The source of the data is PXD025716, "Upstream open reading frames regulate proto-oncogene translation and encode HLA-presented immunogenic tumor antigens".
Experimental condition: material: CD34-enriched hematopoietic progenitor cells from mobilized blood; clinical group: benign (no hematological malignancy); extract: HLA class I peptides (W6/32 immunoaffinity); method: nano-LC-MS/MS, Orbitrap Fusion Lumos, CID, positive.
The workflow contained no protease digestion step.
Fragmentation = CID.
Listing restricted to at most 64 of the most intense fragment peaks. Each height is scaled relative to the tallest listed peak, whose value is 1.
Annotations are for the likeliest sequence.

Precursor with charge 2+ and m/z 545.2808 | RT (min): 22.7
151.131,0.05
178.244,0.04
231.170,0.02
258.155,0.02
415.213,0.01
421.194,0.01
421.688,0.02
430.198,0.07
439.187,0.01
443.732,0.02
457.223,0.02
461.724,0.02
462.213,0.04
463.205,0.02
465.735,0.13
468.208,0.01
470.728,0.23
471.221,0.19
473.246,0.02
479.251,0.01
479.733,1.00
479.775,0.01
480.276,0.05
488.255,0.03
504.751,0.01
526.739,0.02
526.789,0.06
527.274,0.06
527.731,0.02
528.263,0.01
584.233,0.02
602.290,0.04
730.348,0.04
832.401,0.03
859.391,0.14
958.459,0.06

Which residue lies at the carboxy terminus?
L/I = leucine or isoleucine.

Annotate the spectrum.
231.170 (y2); 832.401 (y7); 258.155 (b2); 473.246 (b4); 602.290 (b5); 730.348 (b6); 859.391 (b7); 430.198 (b7++); 958.459 (b8); 479.733 (b8++); 421.194 (b7-H2O++); 421.688 (b7-NH3++); 470.728 (b8-H2O++); 471.221 (b8-NH3++)

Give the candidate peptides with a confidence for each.
* TRSQEQEVL (prob. 0.99)